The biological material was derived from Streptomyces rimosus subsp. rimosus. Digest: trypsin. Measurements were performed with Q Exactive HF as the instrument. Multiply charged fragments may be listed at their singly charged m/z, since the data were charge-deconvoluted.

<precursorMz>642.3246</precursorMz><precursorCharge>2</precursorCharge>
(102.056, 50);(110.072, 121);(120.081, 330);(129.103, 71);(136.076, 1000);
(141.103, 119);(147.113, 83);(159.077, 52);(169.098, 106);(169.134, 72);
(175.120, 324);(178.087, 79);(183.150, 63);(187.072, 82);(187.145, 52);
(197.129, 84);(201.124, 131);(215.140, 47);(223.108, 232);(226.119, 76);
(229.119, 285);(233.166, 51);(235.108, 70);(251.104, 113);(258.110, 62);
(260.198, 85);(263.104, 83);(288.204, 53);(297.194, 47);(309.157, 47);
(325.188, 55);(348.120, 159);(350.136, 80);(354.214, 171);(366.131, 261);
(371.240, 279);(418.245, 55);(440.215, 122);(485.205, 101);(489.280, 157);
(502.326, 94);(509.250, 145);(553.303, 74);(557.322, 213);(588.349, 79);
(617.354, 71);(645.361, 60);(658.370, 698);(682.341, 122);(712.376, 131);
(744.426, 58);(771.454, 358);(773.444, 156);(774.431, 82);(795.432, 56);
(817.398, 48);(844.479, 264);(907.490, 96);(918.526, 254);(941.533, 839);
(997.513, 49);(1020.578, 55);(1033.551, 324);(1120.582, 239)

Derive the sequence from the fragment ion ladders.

The neutral mass of the precursor (m/z 642.3246, 2+) is 1282.635 Da.

The y series goes from the C-terminus, and its starting value is water plus a proton (19.018):
y1 175.120: +156.102 = R
y3 371.240: +196.120 = a gap that may be P + V (this step gives no order)
y4 557.322: +186.082 = W
y5 658.370: +101.048 = T
y6 771.454: +113.084 = L/I
y7 918.526: +147.072 = F
y8 1033.551: +115.025 = D
y9 1120.582: +87.031 = S
MH+ exceeds the last y ion by 163.06, corresponding to Y

With a proton (1.007) as the starting point, the b ladder from the N-terminus reads:
b2 251.104: +250.097 = a gap that may be S + Y (this step gives no order)
b3 366.131: +115.027 = D

These singly charged ions give only part of the sequence: YSDFLTW(196.120 Da)R. L = Leu or Ile.

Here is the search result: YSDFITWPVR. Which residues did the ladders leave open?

196.120 Da is PV, whose residues add up to 196.121.
Whole peptide: calculated 1282.635 Da, measured 1282.635.

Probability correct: 0.99
Explained peaks: F immonium (120.081); Y immonium (136.076); int(PV-CO) (169.134); y1 (175.120); int(IT-CO) (187.145); int(PV) (197.129); int(IT) (215.140); a2 (223.108); int(DF-CO) (235.108); b2 (251.104); int(DF) (263.104); b3-H2O (348.120); int(SDF) (350.136); y3-NH3 (354.214); b3 (366.131); y3 (371.240); y4 (557.322); y5 (658.370); y6 (771.454); y7 (918.526); y8 (1033.551); y9 (1120.582)